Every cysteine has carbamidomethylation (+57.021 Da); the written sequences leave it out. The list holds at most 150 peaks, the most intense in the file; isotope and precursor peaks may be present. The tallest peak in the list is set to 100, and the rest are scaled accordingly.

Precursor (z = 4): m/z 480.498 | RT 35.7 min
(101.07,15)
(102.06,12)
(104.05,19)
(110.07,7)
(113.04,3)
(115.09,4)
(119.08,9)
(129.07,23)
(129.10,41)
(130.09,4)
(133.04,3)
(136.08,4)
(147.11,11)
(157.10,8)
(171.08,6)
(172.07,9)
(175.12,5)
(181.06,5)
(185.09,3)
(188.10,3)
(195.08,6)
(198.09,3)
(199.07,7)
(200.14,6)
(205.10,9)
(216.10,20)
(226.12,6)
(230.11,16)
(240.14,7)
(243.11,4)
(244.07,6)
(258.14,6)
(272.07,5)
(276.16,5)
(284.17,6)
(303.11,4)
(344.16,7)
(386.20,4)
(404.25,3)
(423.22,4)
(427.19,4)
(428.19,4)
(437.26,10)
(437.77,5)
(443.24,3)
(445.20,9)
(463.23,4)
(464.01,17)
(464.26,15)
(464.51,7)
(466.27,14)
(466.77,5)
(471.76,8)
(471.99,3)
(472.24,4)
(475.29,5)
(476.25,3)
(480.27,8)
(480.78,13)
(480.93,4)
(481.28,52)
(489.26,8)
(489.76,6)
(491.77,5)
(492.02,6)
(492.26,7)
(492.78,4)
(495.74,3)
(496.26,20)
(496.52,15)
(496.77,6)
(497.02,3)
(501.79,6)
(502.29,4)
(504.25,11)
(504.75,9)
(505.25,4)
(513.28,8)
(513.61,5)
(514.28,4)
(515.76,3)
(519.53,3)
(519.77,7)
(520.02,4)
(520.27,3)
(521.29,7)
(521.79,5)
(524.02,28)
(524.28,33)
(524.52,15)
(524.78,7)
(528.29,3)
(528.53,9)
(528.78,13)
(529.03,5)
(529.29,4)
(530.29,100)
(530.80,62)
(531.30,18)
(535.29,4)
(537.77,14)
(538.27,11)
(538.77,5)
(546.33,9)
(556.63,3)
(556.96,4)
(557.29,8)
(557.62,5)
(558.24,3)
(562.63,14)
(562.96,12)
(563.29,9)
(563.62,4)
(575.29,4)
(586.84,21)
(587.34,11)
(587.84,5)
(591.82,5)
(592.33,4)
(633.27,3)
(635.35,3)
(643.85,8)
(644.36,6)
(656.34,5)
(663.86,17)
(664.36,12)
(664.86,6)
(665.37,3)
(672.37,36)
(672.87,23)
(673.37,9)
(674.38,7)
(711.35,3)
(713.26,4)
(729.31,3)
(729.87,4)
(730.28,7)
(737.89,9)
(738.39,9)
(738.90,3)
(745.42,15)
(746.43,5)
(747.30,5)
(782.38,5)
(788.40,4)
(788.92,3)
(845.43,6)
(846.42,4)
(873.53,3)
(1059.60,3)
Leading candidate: TNQTMGNIGEKAQAAKEK
Estimated confidence: 0.99
Modifications: none | Elemental formula: C78H135N25O29S | Theoretical neutral mass: 1917.9578 Da | Explained intensity: 50% | Bonds covered: 16 of 17 | Observed mass: 1917.963 Da | Order not fixed by the main ion series: T1-N2
Interpreted peaks: 101.07 is immonium Q; 102.06 is immonium E; 104.05 is immonium M; 129.10 is y1-H2O+; 130.09 is y1-NH3+; 147.11 is y1+; 172.07 is internal GN; 188.10 is a2+; 198.09 is b2-H2O+; 199.07 is b2-NH3+; 200.14 is internal KA; 216.10 is b2+; 230.11 is internal QT; 243.11 is internal NQ; 258.14 is y2-H2O+; 276.16 is y2+; 303.11 is internal MGN; 344.16 is b3+; 386.20 is internal GEKA; 404.25 is y3+; 427.19 is b4-H2O+; 428.19 is b4-NH3+; 437.26 is y8++; 437.77 is y8++ 13C; 445.20 is b4+; 475.29 is y4+; 492.26 is y14+++; 492.78 is y9-H2O++; 501.79 is y9++; 502.29 is y9++ 13C; 521.29 is y10-H2O++; 521.79 is y10-H2O++ 13C; 530.29 is y10++; 530.80 is y10++ 13C; 531.30 is y10++ 13C2; 546.33 is y5+; 558.24 is b5-H2O+; 586.84 is y11++; 587.34 is y11++ 13C; 587.84 is y11++ 13C2; 633.27 is b6+; 635.35 is y12-NH3++; 643.85 is y12++; 644.36 is y12++ 13C; 663.86 is y13-NH3++; 664.36 is y13-NH3++ 13C; 664.86 is y13-NH3++ 13C2; 672.37 is y13++; 672.87 is y13++ 13C; 673.37 is y13++ 13C2; 674.38 is y6+; 729.31 is b7-H2O+; 730.28 is b7-NH3+; 737.89 is y14++; 745.42 is y7+; 746.43 is y7+ 13C; 747.30 is b7+; 788.40 is y15++; 873.53 is y8+; 1059.60 is y10+

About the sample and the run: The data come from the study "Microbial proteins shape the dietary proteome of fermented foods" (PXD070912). Metaproteomic survey of 17 fermented foods, each analysed in triplicate, to measure how much microbial protein contributes to the food proteome. This subset holds three tempeh runs. Experimental condition: material: tempeh; extract: SDS lysate, S-Trap tryptic peptides. Protease: trypsin. Instrument = Orbitrap Exploris 480; fragmentation = HCD.